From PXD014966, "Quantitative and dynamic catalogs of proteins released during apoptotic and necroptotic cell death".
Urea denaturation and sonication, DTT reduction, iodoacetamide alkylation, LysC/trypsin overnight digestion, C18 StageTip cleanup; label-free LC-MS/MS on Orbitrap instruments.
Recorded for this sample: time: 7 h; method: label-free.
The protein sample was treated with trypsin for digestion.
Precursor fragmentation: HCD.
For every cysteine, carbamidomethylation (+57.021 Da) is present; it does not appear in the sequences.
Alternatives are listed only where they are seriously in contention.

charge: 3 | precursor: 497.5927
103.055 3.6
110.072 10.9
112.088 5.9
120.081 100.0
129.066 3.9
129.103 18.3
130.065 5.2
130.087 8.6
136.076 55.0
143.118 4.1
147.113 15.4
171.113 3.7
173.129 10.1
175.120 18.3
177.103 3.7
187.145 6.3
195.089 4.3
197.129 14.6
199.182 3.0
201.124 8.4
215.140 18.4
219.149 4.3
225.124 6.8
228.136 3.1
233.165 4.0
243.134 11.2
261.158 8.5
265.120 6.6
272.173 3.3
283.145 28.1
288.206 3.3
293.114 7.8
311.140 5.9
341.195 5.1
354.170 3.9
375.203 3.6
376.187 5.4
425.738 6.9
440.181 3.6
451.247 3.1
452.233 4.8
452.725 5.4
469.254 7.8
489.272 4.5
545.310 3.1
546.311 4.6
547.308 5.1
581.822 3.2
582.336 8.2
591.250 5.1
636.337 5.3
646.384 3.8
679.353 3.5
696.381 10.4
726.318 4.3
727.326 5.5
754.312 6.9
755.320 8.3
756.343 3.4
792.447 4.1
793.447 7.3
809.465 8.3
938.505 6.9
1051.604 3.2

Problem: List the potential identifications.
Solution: FYELELNIQGHK, probability 99%

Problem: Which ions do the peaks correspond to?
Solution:
110.072 imm H
120.081 imm F
129.103 y1-H2O
130.087 y1-NH3
136.076 imm Y
147.113 y1
195.089 internal-GH
215.140 internal-EL-CO
225.124 internal-EL-H2O
228.136 internal-LN
243.134 internal-EL
265.120 internal-YE-CO
283.145 a2
293.114 internal-YE
311.140 b2
341.195 y3
440.181 b3
452.233 y4-NH3
469.254 y4
581.822 y10-H2O^2
582.336 y5
679.353 y6-NH3
696.381 y6
792.447 y7-NH3
809.465 y7
938.505 y8
1051.604 y9
Further peaks fit a co-eluting peptide: DRFDGYVFLDNK (3+, m/z 496.91): y2 261.158, y3 376.187, y4 489.272, b5 591.250, y5 636.337, b6 754.312